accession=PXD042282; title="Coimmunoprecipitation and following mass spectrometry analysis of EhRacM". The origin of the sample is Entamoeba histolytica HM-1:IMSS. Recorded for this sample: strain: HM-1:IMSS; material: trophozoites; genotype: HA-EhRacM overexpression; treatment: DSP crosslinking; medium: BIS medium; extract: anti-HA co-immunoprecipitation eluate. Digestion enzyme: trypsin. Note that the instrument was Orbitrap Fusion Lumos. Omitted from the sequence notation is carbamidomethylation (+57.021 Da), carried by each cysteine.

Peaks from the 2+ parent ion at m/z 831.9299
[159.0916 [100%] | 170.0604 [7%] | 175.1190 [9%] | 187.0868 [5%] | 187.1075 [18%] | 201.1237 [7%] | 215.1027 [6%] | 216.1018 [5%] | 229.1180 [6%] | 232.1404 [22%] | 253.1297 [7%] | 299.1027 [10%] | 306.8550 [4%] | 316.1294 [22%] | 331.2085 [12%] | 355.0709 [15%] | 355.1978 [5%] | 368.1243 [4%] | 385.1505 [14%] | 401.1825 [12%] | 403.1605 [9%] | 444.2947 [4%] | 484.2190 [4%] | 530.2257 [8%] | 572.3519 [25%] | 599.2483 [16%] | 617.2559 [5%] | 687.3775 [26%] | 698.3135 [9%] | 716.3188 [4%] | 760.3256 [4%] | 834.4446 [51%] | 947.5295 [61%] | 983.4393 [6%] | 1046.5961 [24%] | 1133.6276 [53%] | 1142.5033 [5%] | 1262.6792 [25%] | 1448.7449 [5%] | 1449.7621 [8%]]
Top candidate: DVWESVLFDQIVGR
P(correct): 0.99
Runners-up: none
Mods: none | Molecular formula: C76H115N19O23 | Monoisotopic mass: 1661.8413 Da | Precursor mass error: +2.4 ppm | Matched intensity: 84% | Bond coverage: 12 of 13 | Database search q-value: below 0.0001 | Taxon: Entamoeba histolytica | Measured neutral mass: 1661.845 Da
Peak identities: imm W at 159.0916, y8 at 947.5295, y10 at 1133.6276, y7 at 834.4446, y6 at 687.3775, y11 at 1262.6792, y5 at 572.3519, y9 at 1046.5961, y2 at 232.1404, int WE at 316.1294, a2 at 187.1075, b5-H2O at 599.2483, int WES-H2O at 385.1505, b3 at 401.1825, y3 at 331.2085, b6-H2O at 698.3135, int WES at 403.1605, y1 at 175.1190, b4 at 530.2257, b2 at 215.1027, b5 at 617.2559, y12 at 1448.7449, y4 at 444.2947, b6 at 716.3188